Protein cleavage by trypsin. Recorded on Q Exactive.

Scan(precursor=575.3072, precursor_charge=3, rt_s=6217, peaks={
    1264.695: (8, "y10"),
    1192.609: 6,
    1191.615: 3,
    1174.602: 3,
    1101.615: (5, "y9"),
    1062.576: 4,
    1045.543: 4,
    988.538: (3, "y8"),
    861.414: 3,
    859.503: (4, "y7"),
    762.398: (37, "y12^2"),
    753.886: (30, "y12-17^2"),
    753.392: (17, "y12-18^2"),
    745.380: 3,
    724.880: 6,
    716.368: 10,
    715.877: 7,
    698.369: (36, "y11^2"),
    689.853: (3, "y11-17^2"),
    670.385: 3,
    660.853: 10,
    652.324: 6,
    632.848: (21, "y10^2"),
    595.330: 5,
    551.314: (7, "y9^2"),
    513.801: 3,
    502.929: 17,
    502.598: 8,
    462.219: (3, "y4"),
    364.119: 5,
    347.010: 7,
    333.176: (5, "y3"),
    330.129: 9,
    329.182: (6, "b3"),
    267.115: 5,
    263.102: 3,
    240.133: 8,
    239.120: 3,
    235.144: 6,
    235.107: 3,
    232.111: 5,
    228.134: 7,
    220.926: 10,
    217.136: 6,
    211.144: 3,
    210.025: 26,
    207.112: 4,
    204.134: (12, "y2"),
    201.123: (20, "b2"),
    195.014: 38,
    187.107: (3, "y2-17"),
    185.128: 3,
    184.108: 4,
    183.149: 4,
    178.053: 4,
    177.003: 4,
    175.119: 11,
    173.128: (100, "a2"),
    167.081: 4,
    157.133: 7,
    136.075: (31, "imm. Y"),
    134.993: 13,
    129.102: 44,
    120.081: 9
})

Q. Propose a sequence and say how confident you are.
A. SLQMYLERLKEEKG, probability 99%

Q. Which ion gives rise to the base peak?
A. m/z 173.128 = a2; the first 2 residues (SL), charge 1+, minus CO.

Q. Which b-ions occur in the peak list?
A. b2 and b3.